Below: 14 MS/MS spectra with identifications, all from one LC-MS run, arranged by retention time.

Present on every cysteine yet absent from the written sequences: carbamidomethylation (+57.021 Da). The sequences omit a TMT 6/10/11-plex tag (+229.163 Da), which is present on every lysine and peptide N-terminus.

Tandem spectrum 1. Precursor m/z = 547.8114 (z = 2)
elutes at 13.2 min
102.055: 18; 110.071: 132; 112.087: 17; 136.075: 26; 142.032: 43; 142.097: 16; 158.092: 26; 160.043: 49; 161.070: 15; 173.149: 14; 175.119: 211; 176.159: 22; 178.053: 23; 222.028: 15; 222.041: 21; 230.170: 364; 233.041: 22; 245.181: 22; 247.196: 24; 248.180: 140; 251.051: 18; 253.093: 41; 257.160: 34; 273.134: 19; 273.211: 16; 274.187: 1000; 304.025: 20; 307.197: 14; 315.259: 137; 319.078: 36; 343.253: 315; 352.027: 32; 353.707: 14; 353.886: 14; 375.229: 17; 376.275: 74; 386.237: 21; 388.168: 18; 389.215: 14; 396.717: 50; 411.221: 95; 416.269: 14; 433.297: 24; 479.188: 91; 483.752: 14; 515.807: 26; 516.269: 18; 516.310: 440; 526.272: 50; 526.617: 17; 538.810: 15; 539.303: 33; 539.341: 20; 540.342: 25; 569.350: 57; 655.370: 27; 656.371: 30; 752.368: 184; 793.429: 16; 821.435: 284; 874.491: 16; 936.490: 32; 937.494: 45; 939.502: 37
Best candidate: IPEHDVR (confidence 95%)
Bond coverage: 5 of 6; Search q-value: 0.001; Protein's organism: Oceanidesulfovibrio marinus; Neutral mass: 1093.608 Da
Annotation: 175.12 is y(1) | 274.19 is y(2) | 389.22 is y(3) | 526.27 is y(4) | 752.37 is y(6) | 343.25 is b(1) | 569.35 is b(3) | 353.71 is b(4)²⁺ | 821.44 is b(5) | 411.22 is b(5)²⁺ | 158.09 is y(1)-NH3 | 257.16 is y(2)-NH3 | 315.26 is a(1) | 538.81 is precursor-H2O²⁺ | 539.30 is precursor-NH3²⁺ | 253.09 is HD internal | 479.19 is PEHD internal | 102.06 is immonium E | 110.07 is immonium H | 112.09 is immonium R-NH3 | 230.17 is whole tag

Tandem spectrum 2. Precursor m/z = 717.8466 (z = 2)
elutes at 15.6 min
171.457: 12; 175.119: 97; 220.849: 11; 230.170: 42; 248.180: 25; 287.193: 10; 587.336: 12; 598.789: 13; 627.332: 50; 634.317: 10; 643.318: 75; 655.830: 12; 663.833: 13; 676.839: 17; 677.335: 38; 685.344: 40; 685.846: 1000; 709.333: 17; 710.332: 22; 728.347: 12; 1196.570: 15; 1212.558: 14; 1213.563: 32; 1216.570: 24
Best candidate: GM(ox)CIHTWER (confidence 90%)
Bond coverage: 3 of 8; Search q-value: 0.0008; Protein's organism: Oceanidesulfovibrio marinus; Neutral mass: 1433.679 Da
Annotation: 175.12 is y(1) | 728.35 is y(5) | 287.19 is b(1) | 710.33 is y(5)-H2O | 1196.57 is b(8)-CH4SO | 685.85 is precursor-CH4SO²⁺ | 709.33 is precursor-NH3²⁺ | 230.17 is whole tag

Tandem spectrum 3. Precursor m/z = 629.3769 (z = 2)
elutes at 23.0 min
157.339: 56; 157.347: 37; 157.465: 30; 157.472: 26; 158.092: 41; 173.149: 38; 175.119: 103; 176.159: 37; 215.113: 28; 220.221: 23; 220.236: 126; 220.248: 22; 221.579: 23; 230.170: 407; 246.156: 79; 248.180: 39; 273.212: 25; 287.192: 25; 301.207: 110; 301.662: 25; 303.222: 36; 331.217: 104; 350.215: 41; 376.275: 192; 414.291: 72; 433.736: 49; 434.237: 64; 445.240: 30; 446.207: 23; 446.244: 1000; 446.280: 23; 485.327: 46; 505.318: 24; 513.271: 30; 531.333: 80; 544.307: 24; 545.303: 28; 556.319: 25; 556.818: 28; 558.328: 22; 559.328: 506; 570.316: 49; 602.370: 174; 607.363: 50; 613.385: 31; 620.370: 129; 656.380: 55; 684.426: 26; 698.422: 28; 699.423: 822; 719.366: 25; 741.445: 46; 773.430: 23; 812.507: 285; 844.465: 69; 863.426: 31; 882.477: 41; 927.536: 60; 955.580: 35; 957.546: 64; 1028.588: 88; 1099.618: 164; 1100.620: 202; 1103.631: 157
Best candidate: AIAQAGLTAGR (confidence 90%)
Bond coverage: 8 of 10; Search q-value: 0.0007; Neutral mass: 1256.739 Da
Annotation: 175.12 is y(1) | 773.43 is y(8) | 844.47 is y(9) | 957.55 is y(10) | 301.21 is b(1) | 414.29 is b(2) | 485.33 is b(3) | 613.39 is b(4) | 684.43 is b(5) | 741.45 is b(6) | 955.58 is b(8) | 158.09 is y(1)-NH3 | 215.11 is y(2)-NH3 | 556.32 is y(6)-H2O | 273.21 is a(1) | 620.37 is precursor-H2O²⁺ | 230.17 is whole tag
Probably mixed in: TDLPPEK (2+, m/z 629.38): 376.28 is y(1) | 446.24 is b(2) | 505.32 is y(2) | 559.33 is b(3) | 602.37 is y(3) | 656.38 is b(4) | 699.42 is y(4) | 812.51 is y(5) | 882.48 is b(6) | 927.54 is y(6)

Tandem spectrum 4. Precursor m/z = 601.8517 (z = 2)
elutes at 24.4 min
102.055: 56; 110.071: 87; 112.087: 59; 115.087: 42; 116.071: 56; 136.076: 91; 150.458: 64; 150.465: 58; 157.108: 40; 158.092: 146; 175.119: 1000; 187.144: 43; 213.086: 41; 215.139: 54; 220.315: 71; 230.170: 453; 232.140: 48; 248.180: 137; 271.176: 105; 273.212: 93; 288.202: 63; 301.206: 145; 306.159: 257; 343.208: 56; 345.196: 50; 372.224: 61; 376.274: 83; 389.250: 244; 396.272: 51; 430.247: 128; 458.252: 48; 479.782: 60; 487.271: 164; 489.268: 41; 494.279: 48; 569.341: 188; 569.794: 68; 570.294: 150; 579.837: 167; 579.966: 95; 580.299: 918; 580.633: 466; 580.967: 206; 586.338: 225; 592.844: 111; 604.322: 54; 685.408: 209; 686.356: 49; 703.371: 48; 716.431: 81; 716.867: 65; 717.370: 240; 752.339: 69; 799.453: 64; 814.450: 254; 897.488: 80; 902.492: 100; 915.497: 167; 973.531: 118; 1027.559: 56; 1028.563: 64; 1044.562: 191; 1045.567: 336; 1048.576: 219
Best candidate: AGEVVETIR (confidence 99%)
Bond coverage: 7 of 8; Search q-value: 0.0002; Protein's organism: Oceanidesulfovibrio marinus; Neutral mass: 1201.689 Da
Annotation: 175.12 is y(1) | 288.20 is y(2) | 389.25 is y(3) | 716.43 is y(6) | 902.49 is y(8) | 301.21 is b(1) | 487.27 is b(3) | 586.34 is b(4) | 685.41 is b(5) | 814.45 is b(6) | 915.50 is b(7) | 157.11 is y(1)-H2O | 158.09 is y(1)-NH3 | 271.18 is y(2)-NH3 | 372.22 is y(3)-NH3 | 897.49 is b(7)-H2O | 273.21 is a(1) | 592.84 is precursor-H2O²⁺ | 102.06 is immonium E | 112.09 is immonium R-NH3 | 230.17 is whole tag

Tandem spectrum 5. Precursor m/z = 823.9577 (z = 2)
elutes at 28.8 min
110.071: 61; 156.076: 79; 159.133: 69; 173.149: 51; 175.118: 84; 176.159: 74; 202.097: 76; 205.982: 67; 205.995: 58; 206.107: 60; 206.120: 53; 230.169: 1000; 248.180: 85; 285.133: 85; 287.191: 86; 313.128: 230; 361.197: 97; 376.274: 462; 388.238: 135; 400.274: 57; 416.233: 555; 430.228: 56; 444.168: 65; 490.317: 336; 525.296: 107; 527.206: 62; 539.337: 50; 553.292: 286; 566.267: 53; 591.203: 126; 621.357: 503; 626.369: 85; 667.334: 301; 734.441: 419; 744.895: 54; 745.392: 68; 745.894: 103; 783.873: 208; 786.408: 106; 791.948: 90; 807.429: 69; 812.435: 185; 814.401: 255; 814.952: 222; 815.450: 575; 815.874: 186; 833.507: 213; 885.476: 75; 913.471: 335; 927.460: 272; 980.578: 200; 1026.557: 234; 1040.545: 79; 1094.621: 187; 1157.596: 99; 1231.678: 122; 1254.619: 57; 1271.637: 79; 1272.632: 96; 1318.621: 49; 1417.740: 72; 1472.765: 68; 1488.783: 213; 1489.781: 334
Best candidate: GEHNFVIMNK (confidence 99%)
Bond coverage: 9 of 9; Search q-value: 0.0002; Protein's organism: Oceanidesulfovibrio marinus; Neutral mass: 1645.901 Da
Annotation: 376.27 is y(1) | 490.32 is y(2) | 621.36 is y(3) | 734.44 is y(4) | 833.51 is y(5) | 980.58 is y(6) | 1094.62 is y(7) | 1231.68 is y(8) | 287.19 is b(1) | 416.23 is b(2) | 553.29 is b(3) | 667.33 is b(4) | 814.40 is b(5) | 913.47 is b(6) | 1026.56 is b(7) | 1157.60 is b(8) | 1271.64 is b(9) | 1254.62 is b(9)-NH3 | 388.24 is a(2) | 525.30 is a(3) | 786.41 is a(5) | 885.48 is a(6) | 814.95 is precursor-H2O²⁺ | 815.45 is precursor-NH3²⁺ | 110.07 is immonium H | 230.17 is whole tag | 1272.63 is b(9) 13C

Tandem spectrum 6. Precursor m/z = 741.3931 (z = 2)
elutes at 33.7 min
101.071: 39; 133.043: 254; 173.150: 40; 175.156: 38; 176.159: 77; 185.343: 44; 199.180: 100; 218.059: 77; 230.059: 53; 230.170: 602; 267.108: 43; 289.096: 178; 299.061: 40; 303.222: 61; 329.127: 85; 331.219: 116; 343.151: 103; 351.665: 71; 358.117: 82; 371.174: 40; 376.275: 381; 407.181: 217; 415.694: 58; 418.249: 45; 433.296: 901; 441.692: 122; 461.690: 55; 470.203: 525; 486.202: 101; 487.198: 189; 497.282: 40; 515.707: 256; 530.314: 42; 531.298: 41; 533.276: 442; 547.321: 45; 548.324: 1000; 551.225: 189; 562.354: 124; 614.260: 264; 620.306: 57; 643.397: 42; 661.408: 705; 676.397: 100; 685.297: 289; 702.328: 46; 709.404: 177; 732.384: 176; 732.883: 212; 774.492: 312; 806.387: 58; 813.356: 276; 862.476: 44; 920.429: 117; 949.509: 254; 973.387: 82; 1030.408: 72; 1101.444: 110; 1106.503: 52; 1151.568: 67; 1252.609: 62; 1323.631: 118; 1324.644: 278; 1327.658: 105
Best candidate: TSDSWNWK (confidence 99%)
Bond coverage: 7 of 7; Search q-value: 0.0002; Protein's organism: Oceanidesulfovibrio marinus; Neutral mass: 1480.772 Da
Annotation: 376.28 is y(1) | 562.35 is y(2) | 676.40 is y(3) | 862.48 is y(4) | 949.51 is y(5) | 1151.57 is y(7) | 331.22 is b(1) | 418.25 is b(2) | 533.28 is b(3) | 620.31 is b(4) | 806.39 is b(5) | 920.43 is b(6) | 1106.50 is b(7) | 303.22 is a(1) | 732.38 is precursor-H2O²⁺ | 732.88 is precursor-NH3²⁺ | 230.17 is whole tag

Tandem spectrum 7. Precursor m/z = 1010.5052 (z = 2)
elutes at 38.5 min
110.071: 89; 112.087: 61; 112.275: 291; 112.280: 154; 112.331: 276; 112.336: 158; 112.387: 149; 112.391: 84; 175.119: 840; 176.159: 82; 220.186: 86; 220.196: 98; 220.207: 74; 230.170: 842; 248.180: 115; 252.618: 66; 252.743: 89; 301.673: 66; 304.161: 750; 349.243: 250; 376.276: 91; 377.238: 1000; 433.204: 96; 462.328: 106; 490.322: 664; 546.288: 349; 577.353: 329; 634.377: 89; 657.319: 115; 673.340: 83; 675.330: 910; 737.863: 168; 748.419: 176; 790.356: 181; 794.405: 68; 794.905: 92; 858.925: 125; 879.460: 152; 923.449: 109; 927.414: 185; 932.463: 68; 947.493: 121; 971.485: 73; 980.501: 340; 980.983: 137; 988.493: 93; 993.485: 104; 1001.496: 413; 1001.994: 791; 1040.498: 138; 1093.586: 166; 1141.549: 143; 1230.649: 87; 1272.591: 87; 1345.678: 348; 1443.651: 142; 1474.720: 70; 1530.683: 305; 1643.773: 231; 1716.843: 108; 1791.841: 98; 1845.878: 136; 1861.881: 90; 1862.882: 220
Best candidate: FLSGNMTLHDELEER (confidence 99%)
Bond coverage: 14 of 14; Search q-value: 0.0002; Protein's organism: Oceanidesulfovibrio marinus; Neutral mass: 2018.996 Da
Annotation: 175.12 is y(1) | 304.16 is y(2) | 433.20 is y(3) | 546.29 is y(4) | 675.33 is y(5) | 790.36 is y(6) | 927.41 is y(7) | 1040.50 is y(8) | 1141.55 is y(9) | 1272.59 is y(10) | 1443.65 is y(12) | 1530.68 is y(13) | 1643.77 is y(14) | 377.24 is b(1) | 490.32 is b(2) | 577.35 is b(3) | 634.38 is b(4) | 748.42 is b(5) | 879.46 is b(6) | 980.50 is b(7) | 1093.59 is b(8) | 1230.65 is b(9) | 1345.68 is b(10) | 673.34 is b(10)²⁺ | 1474.72 is b(11) | 737.86 is b(11)²⁺ | 794.41 is b(12)²⁺ | 1716.84 is b(13) | 858.93 is b(13)²⁺ | 1845.88 is b(14) | 923.45 is b(14)²⁺ | 657.32 is y(5)-H2O | 349.24 is a(1) | 462.33 is a(2) | 1001.50 is precursor-H2O²⁺ | 1001.99 is precursor-NH3²⁺ | 110.07 is immonium H | 112.09 is immonium R-NH3 | 230.17 is whole tag | 794.91 is b(12)²⁺ 13C

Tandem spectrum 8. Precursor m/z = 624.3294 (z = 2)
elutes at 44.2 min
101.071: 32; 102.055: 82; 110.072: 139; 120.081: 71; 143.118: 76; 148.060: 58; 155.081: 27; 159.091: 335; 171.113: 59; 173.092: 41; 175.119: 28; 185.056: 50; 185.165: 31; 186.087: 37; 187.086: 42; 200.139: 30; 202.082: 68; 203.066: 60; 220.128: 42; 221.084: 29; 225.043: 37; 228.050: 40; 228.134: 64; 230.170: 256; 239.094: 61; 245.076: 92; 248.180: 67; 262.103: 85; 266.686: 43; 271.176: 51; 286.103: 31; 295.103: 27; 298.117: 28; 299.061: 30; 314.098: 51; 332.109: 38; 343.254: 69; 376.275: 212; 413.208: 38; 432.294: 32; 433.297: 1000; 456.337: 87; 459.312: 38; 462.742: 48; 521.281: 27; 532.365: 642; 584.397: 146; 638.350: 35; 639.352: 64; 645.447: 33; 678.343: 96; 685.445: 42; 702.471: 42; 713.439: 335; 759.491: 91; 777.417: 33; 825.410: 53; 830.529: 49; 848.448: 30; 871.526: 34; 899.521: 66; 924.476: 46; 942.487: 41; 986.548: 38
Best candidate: LLQEWSNE (confidence 99%)
Bond coverage: 7 of 7; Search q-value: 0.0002; Protein's organism: Oceanidesulfovibrio marinus; Neutral mass: 1246.644 Da
Annotation: 148.06 is y(1) | 262.10 is y(2) | 343.25 is b(1) | 456.34 is b(2) | 584.40 is b(3) | 713.44 is b(4) | 899.52 is b(5) | 986.55 is b(6) | 245.08 is y(2)-NH3 | 332.11 is y(3)-NH3 | 685.45 is a(4) | 871.53 is a(5) | 101.07 is immonium Q | 102.06 is immonium E | 159.09 is immonium W | 230.17 is whole tag

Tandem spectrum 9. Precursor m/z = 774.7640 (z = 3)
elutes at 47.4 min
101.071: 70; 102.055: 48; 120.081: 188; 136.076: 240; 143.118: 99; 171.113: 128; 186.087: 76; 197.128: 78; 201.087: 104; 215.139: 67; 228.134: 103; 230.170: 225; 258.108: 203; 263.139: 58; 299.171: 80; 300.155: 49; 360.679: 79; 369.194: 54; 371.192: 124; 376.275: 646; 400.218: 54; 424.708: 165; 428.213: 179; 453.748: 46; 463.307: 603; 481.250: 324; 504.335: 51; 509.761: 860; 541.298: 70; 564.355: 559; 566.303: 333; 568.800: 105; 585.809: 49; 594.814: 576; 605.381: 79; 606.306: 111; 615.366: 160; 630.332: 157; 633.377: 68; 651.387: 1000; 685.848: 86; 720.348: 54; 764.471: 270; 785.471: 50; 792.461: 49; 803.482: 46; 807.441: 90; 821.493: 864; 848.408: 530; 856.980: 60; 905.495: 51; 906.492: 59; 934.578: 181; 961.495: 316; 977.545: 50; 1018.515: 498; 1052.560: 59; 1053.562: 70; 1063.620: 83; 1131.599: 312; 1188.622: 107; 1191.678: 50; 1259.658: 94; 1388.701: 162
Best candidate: FNDGGQLGLGAEIGISTSK (confidence 99%)
Bond coverage: 15 of 18; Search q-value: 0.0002; Protein's organism: Oceanidesulfovibrio marinus; Neutral mass: 2321.270 Da
Annotation: 376.28 is y(1) | 463.31 is y(2) | 564.36 is y(3) | 651.39 is y(4) | 764.47 is y(5) | 821.49 is y(6) | 934.58 is y(7) | 1063.62 is y(8) | 1191.68 is y(10) | 606.31 is b(3) | 720.35 is b(5) | 848.41 is b(6) | 961.50 is b(7) | 1018.52 is b(8) | 1131.60 is b(9) | 1188.62 is b(10) | 1259.66 is b(11) | 1388.70 is b(12) | 633.38 is y(4)-H2O | 803.48 is y(6)-H2O | 143.12 is LG-CO internal | 171.11 is LG internal | 186.09 is GQ internal | 201.09 is AE internal | 228.13 is GLG internal | 258.11 is GAE internal | 299.17 is GQL internal | 300.16 is EIG internal | 371.19 is LGAE internal | 101.07 is immonium Q | 102.06 is immonium E | 120.08 is immonium F | 230.17 is whole tag

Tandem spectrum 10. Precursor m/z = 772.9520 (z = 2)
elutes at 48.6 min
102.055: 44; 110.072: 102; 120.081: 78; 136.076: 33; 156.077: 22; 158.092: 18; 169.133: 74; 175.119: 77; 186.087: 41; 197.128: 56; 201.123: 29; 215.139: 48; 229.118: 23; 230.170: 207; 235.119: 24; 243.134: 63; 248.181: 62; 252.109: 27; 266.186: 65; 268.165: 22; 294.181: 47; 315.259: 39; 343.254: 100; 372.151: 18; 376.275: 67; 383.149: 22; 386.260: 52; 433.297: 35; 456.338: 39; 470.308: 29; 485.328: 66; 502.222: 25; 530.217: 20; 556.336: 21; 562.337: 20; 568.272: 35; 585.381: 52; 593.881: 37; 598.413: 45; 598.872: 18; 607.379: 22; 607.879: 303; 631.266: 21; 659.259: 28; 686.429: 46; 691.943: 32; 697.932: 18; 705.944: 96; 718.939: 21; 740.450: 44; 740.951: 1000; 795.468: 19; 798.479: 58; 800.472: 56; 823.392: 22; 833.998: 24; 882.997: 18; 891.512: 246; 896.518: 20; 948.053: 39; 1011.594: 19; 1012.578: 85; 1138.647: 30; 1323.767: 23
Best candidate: LLETPVEM(ox)LVR (confidence 90%)
Bond coverage: 6 of 10; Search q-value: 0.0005; Protein's organism: Oceanidesulfovibrio marinus; Neutral mass: 1543.889 Da
Annotation: 175.12 is y(1) | 343.25 is b(1) | 456.34 is b(2) | 585.38 is b(3) | 686.43 is b(4) | 1011.59 is b(7) | 158.09 is y(1)-NH3 | 470.31 is y(4)-CH4SO | 795.47 is y(7)-CH4SO | 896.52 is y(8)-CH4SO | 1138.65 is y(10)-CH4SO | 315.26 is a(1) | 740.95 is precursor-CH4SO²⁺ | 102.06 is immonium E | 230.17 is whole tag

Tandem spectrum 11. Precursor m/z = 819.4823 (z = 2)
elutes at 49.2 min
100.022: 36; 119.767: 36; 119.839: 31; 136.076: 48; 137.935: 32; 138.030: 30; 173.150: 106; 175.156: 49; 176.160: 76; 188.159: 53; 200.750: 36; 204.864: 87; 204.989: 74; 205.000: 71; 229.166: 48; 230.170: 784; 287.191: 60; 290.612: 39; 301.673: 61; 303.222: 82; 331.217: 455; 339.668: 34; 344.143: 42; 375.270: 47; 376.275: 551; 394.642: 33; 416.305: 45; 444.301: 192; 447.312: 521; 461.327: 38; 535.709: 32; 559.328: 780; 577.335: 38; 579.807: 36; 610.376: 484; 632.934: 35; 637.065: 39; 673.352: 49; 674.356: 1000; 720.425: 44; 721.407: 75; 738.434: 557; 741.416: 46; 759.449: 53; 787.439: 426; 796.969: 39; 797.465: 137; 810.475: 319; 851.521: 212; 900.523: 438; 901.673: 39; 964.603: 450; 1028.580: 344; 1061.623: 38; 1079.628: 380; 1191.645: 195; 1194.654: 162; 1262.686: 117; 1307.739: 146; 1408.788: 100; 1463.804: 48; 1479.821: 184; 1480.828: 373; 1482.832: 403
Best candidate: TLDDLIQYAK (confidence 99%)
Bond coverage: 9 of 9; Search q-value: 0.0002; Protein's organism: Oceanidesulfovibrio marinus; Neutral mass: 1636.950 Da
Annotation: 376.28 is y(1) | 447.31 is y(2) | 610.38 is y(3) | 738.43 is y(4) | 851.52 is y(5) | 964.60 is y(6) | 1079.63 is y(7) | 1194.65 is y(8) | 1307.74 is y(9) | 331.22 is b(1) | 444.30 is b(2) | 559.33 is b(3) | 674.36 is b(4) | 787.44 is b(5) | 900.52 is b(6) | 1028.58 is b(7) | 1191.65 is b(8) | 1262.69 is b(9) | 720.43 is y(4)-H2O | 721.41 is y(4)-NH3 | 1061.62 is y(7)-H2O | 303.22 is a(1) | 416.31 is a(2) | 759.45 is a(5) | 810.48 is precursor-H2O²⁺ | 344.14 is LDD internal | 136.08 is immonium Y | 230.17 is whole tag

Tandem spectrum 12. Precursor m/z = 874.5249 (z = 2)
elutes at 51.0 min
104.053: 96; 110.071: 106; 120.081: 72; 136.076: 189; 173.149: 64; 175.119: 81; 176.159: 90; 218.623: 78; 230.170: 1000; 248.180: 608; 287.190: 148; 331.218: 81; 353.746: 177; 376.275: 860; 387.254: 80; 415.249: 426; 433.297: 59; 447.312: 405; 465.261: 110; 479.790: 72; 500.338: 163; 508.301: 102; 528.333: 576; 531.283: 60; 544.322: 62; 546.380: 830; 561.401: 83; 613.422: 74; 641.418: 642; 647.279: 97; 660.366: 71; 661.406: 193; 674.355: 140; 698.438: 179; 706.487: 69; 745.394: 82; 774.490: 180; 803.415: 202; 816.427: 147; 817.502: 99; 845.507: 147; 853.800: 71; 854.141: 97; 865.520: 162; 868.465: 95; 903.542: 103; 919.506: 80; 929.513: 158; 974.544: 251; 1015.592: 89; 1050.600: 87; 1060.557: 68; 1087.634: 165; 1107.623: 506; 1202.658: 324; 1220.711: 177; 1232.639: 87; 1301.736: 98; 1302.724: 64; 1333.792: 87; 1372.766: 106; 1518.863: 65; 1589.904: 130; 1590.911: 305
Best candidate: GQLIGFEIDVAK (confidence 99%)
Bond coverage: 11 of 11; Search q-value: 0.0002; Protein's organism: Oceanidesulfovibrio marinus; Neutral mass: 1747.035 Da
Annotation: 376.28 is y(1) | 447.31 is y(2) | 546.38 is y(3) | 661.41 is y(4) | 774.49 is y(5) | 1050.60 is y(7) | 1107.62 is y(8) | 1220.71 is y(9) | 1333.79 is y(10) | 287.19 is b(1) | 415.25 is b(2) | 528.33 is b(3) | 641.42 is b(4) | 698.44 is b(5) | 845.51 is b(6) | 974.54 is b(7) | 1087.63 is b(8) | 1202.66 is b(9) | 1301.74 is b(10) | 1372.77 is b(11) | 387.25 is a(2) | 500.34 is a(3) | 613.42 is a(4) | 865.52 is precursor-H2O²⁺ | 120.08 is immonium F | 230.17 is whole tag

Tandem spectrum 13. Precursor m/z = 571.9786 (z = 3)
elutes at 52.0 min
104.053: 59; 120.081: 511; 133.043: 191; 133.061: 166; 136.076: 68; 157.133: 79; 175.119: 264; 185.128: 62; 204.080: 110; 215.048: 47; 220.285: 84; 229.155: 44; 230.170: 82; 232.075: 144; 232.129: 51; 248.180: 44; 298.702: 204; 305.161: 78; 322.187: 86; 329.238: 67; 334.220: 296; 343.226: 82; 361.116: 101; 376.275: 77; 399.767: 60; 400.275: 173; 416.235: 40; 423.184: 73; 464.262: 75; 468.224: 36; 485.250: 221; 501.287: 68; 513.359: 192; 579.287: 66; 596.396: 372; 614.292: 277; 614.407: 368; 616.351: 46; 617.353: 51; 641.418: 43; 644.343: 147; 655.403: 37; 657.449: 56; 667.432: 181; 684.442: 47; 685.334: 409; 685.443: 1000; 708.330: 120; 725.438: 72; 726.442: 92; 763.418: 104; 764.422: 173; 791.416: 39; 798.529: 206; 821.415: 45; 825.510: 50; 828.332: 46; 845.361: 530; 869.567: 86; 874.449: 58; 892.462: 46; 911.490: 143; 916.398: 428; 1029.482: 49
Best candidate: VALTALACAEYFR (confidence 99%)
Bond coverage: 12 of 12; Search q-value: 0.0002; Protein's organism: Oceanidesulfovibrio marinus; Neutral mass: 1712.914 Da
Annotation: 175.12 is y(1) | 322.19 is y(2) | 485.25 is y(3) | 614.29 is y(4) | 685.33 is y(5) | 845.36 is y(6) | 423.18 is y(6)²⁺ | 916.40 is y(7) | 1029.48 is y(8) | 329.24 is b(1) | 400.28 is b(2) | 513.36 is b(3) | 614.41 is b(4) | 685.44 is b(5) | 798.53 is b(6) | 869.57 is b(7) | 305.16 is y(2)-NH3 | 468.22 is y(3)-NH3 | 828.33 is y(6)-NH3 | 596.40 is b(4)-H2O | 667.43 is b(5)-H2O | 657.45 is a(5) | 157.13 is AL-CO internal | 185.13 is AL internal | 204.08 is AC-CO internal | 232.08 is AC internal | 361.12 is CAE internal | 120.08 is immonium F | 133.04 is immonium C(cam) | 136.08 is immonium Y | 230.17 is whole tag
Probably mixed in: DALDFTIEDFAAR (3+, m/z 571.63): 416.24 is b(2) | 464.26 is y(4) | 579.29 is y(5) | 644.34 is b(4) | 708.33 is y(6) | 791.42 is b(5) | 821.42 is y(7) | 892.46 is b(6)

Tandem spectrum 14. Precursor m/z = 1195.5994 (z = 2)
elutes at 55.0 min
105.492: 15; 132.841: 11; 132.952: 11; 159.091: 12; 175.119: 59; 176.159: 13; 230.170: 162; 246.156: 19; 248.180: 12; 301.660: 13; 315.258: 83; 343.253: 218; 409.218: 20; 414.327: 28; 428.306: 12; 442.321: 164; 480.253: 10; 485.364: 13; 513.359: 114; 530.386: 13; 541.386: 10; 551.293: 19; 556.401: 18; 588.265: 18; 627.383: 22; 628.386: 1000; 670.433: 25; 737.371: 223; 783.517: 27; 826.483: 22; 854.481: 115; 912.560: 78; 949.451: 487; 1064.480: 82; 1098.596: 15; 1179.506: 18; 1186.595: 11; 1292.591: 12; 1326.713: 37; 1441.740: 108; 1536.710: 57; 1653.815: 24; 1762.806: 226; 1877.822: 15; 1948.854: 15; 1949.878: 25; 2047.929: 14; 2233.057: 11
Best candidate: IVADPEPFLDDPDWAAYAR (confidence 99%)
Bond coverage: 15 of 18; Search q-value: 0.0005; Neutral mass: 2389.184 Da
Annotation: 175.12 is y(1) | 246.16 is y(2) | 409.22 is y(3) | 480.25 is y(4) | 551.29 is y(5) | 737.37 is y(6) | 949.45 is y(8) | 1064.48 is y(9) | 1179.51 is y(10) | 1292.59 is y(11) | 1536.71 is y(13) | 1762.81 is y(15) | 1877.82 is y(16) | 1948.85 is y(17) | 2047.93 is y(18) | 343.25 is b(1) | 442.32 is b(2) | 513.36 is b(3) | 628.39 is b(4) | 854.48 is b(6) | 1098.60 is b(8) | 1326.71 is b(10) | 1441.74 is b(11) | 1653.82 is b(13) | 315.26 is a(1) | 414.33 is a(2) | 485.36 is a(3) | 826.48 is a(6) | 1186.60 is precursor-H2O²⁺ | 588.27 is PFLDD internal | 159.09 is immonium W | 230.17 is whole tag

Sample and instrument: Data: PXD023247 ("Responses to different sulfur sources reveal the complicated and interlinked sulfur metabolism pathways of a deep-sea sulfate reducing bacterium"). Derived from Oceanidesulfovibrio marinus. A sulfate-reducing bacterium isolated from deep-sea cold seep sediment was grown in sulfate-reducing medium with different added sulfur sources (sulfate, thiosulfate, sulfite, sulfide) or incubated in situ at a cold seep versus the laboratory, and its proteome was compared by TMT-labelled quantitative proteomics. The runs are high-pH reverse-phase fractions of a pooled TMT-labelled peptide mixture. Conditions of this sample: run type: fraction series; strain: CS1; material: cells. Cleaved with trypsin. MS2 spectra: HCD, acquired on Q Exactive Plus.